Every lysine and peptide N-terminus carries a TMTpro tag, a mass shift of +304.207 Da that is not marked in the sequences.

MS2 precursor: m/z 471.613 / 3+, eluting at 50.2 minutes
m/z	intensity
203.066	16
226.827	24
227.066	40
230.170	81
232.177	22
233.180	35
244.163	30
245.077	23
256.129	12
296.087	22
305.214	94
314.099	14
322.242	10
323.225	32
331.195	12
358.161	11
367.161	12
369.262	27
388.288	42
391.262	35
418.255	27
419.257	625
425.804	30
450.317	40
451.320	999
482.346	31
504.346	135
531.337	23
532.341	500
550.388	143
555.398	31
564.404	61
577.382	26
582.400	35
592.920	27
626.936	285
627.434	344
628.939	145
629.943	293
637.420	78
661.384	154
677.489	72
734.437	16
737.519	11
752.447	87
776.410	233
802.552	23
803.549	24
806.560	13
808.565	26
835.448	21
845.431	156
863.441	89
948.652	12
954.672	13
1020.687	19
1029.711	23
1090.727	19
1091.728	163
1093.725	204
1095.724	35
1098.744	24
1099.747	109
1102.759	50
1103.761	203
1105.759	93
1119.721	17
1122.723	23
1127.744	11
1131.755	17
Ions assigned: 203.066 = int(DS) | 227.066 = int(ED-H2O) | 245.077 = int(ED) | 305.214 = whole tag | 358.161 = int(IED) | 391.262 = a1 | 419.257 = b1 | 451.320 = y1 | 504.346 = a2 | 532.341 = b2 | 550.388 = y2 | 637.420 = y3 | 661.384 = b3 | 734.437 = y4-H2O | 752.447 = y4 | 776.410 = b4 | 835.448 = a5 | 845.431 = b5-H2O | 863.441 = b5
Peptide candidates:
1) NIEDSVK - secure
Chemical formula: C49[13C]14H107N11[15N]4O20
Calculated monoisotopic mass: 1411.8168 Da
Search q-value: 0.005
Protein match: Alanine dehydrogenase (alaDH, Q6MKC3)
Protein positions: 224-230
Measured neutral mass: 1411.817 Da

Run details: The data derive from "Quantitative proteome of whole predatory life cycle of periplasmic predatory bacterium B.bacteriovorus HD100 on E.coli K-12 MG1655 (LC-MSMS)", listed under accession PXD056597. Species sampled: Bdellovibrio bacteriovorus HD100. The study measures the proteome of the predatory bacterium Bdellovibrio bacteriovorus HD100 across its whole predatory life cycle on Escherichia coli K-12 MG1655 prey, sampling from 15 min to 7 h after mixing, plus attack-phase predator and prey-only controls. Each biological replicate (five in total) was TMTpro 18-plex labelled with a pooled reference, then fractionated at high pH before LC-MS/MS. Sample details: strain: HD100 and K-12 MG1655; material: cell pellet; genotype: wild type; medium: Ca/HEPES buffer. The proteins had been digested by trypsin. For these measurements the instrument was Orbitrap Fusion Lumos.